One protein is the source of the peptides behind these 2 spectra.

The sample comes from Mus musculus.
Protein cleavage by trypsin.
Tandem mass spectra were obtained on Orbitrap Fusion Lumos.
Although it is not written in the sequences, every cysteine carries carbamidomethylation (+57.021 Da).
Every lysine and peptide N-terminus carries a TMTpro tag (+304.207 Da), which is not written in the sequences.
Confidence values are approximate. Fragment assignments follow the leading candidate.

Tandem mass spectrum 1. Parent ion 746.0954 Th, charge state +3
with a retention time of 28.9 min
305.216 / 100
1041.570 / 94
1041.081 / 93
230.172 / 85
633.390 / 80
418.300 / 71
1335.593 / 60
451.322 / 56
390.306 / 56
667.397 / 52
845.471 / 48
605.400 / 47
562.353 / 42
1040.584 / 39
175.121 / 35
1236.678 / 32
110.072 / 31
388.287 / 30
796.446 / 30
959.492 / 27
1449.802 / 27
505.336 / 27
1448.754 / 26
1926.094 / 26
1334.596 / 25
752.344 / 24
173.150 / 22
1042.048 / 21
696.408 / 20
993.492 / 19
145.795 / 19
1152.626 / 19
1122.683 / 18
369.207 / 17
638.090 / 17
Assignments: 451.322 = y1 | 667.397 = y3 | 796.446 = y4 | 696.408 = y6++ | 418.300 = b1 | 505.336 = b2 | 562.353 = b3 | 633.390 = b4 | 845.471 = b6 | 390.306 = a1 | 605.400 = a4 | 305.216 = tag ion
Call: ISGAPDKYESEK, near certain

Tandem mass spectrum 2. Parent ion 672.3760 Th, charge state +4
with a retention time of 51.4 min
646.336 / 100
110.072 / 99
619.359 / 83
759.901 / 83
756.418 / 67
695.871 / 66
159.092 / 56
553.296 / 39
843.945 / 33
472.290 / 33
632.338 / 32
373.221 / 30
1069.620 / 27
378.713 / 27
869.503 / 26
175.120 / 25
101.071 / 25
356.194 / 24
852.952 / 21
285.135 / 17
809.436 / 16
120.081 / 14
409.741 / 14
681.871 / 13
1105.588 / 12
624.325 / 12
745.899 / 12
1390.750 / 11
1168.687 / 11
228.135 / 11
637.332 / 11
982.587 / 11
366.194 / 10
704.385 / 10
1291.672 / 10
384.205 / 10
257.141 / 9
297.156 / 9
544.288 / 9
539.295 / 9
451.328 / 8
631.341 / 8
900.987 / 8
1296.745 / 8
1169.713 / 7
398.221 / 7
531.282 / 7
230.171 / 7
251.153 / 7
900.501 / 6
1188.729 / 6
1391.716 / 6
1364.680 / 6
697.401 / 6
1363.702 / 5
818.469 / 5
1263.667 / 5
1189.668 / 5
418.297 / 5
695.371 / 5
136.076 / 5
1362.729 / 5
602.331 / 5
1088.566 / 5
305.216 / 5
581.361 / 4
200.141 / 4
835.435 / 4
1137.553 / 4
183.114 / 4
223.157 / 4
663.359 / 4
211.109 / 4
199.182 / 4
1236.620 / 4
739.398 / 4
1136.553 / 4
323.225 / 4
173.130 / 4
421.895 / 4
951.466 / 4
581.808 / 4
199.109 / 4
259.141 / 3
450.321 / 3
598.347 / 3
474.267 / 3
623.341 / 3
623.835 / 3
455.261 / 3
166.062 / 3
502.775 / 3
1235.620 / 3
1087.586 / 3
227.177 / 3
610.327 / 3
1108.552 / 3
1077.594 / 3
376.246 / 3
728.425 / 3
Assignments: 175.120 = y1 | 373.221 = y3 | 472.290 = y4 | 619.359 = y5 | 756.418 = y6 | 378.713 = y6++ | 869.503 = y7 | 982.587 = y8 | 1069.620 = y9 | 1168.687 = y10 | 1296.745 = y11 | 418.297 = b1 | 818.469 = b4 | 409.741 = b4++ | 502.775 = b6++ | 1105.588 = b7 | 553.296 = b7++ | 1291.672 = b8 | 646.336 = b8++ | 695.871 = b9++ | 759.901 = b10++ | 809.436 = b11++ | 852.952 = b12++ | 259.141 = y2-NH3 | 356.194 = y3-NH3 | 455.261 = y4-NH3 | 228.135 = y4-NH3++ | 602.331 = y5-NH3 | 739.398 = y6-NH3 | 1088.566 = b7-NH3 | 544.288 = b7-H2O++ | 637.332 = b8-H2O++ | 843.945 = b12-H2O++ | 900.987 = b13-NH3++ | 1077.594 = a7 | 1263.667 = a8 | 199.109 = int. PT | 199.182 = int. LL-CO | 223.157 = int. LH-CO | 227.177 = int. LL | 251.153 = int. LH | 257.141 = int. HF-CO | 285.135 = int. HF | 384.205 = int. HFV | 398.221 = int. LHF | 101.071 = imm Q | 110.072 = imm H | 120.081 = imm F | 159.092 = imm W | 305.216 = tag ion
Call: LREDEGTWVQVSLLHFVPTR, near certain

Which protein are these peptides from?
Myelin-associated glycoprotein (Mag, P20917).

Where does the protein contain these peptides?
LREDEGTWVQVSLLHFVPTR (189-208), ISGAPDKYESEK (564-575).

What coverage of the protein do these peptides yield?
The peptides cover 32 of the 627 residues, i.e. 5%.